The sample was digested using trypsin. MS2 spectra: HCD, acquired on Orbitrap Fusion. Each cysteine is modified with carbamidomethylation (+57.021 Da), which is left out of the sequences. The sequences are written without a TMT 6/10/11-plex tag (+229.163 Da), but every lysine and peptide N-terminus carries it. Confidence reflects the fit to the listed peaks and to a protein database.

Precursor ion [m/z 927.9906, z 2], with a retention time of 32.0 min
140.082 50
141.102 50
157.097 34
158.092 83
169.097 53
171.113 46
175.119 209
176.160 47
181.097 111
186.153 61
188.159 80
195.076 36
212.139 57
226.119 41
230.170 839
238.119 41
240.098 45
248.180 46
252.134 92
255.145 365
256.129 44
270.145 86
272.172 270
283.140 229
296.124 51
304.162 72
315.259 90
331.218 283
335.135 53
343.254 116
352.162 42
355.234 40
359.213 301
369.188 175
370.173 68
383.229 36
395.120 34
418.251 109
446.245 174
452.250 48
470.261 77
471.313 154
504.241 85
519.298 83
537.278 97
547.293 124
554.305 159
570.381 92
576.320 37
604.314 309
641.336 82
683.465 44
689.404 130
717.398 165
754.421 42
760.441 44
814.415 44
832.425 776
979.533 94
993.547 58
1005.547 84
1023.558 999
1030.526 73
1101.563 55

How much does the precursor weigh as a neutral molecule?
Mass (neutral) 1853.967 Da, computed as (m/z − 1.00728) × 2.

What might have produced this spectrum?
{"ESTGLDPTALSPANPR": 0.99}

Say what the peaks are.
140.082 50 unknown
141.102 50 internal PA-CO
157.097 34 unknown
158.092 83 y1-NH3
169.097 53 internal PA
171.113 46 internal GL
175.119 209 y1
176.160 47 unknown
181.097 111 unknown
186.153 61 unknown
188.159 80 unknown
195.076 36 unknown
212.139 57 unknown
226.119 41 unknown
230.170 839 cleaved tag
238.119 41 internal SPA-H2O
240.098 45 unknown
248.180 46 unknown
252.134 92 internal PTA-H2O
255.145 365 y2-NH3
256.129 44 internal SPA
270.145 86 internal PTA
272.172 270 y2
283.140 229 internal PAN
296.124 51 unknown
304.162 72 unknown
315.259 90 unknown
331.218 283 a1
335.135 53 unknown
343.254 116 unknown
352.162 42 unknown
355.234 40 unknown
359.213 301 b1
369.188 175 y3-NH3
370.173 68 internal SPAN
383.229 36 internal PTAL
395.120 34 unknown
418.251 109 a2
446.245 174 b2
452.250 48 unknown
470.261 77 internal PTALS
471.313 154 unknown
504.241 85 unknown
519.298 83 a3
537.278 97 y5-NH3
547.293 124 b3
554.305 159 y5
570.381 92 unknown
576.320 37 a4
604.314 309 b4
641.336 82 y6
683.465 44 unknown
689.404 130 a5
717.398 165 b5
754.421 42 y7
760.441 44 unknown
814.415 44 b6-H2O
832.425 776 b6
979.533 94 unknown
993.547 58 unknown
1005.547 84 y10-H2O
1023.558 999 y10
1030.526 73 b8
1101.563 55 b9

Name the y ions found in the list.
y1, y2, y5, y6, y7 and y10.

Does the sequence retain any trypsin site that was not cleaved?
No, none.

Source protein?
Membrane-associated phosphatidylinositol transfer protein 3 (Pitpnm3, M0RDK4), residues 602 to 617.

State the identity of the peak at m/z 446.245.
Ion: b2. m/z: 446.245. Corresponds to the first 2 residues (ES), charge 1+.